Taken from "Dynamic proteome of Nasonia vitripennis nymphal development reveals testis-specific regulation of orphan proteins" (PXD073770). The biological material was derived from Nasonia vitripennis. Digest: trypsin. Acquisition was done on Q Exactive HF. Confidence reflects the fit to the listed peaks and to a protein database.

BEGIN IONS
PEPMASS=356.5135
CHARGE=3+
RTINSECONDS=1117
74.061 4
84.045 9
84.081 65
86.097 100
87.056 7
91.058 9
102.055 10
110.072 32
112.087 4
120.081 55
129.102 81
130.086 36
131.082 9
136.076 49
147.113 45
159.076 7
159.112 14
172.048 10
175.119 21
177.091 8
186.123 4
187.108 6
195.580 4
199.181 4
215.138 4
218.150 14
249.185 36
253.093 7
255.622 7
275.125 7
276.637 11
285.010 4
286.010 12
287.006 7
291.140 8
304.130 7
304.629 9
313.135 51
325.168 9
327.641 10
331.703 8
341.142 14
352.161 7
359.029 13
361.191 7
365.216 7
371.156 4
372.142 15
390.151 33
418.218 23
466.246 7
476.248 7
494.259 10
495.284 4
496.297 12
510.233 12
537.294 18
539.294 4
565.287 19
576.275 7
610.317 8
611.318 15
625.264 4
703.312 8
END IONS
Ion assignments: 86.10 (imm. L/I), 129.10 (y1-H2O), 84.08 (imm. K-NH3), 120.08 (imm. F), 147.11 (y1), 130.09 (y1-NH3), 390.15 (b3), 110.07 (imm. H), 372.14 (b3-H2O), 218.15 (y2), 494.26 (y4), 102.06 (imm. E), 84.05 (imm. E-H2O), 703.31 (b6), 365.22 (y3), 253.09 (b2), 352.16 (b6 2+), 476.25 (y4-H2O), 74.06 (y1 2+), 195.58 (b3 2+)
Peptide: DHHIAEFAK - near certain
Error: -0.9 ppm; Intensity explained: 52%; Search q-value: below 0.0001; Protein: Pyruvate dehydrogenase E1 component subunit beta (100120848, A0A7M7LM47); Neutral mass: 1066.519 Da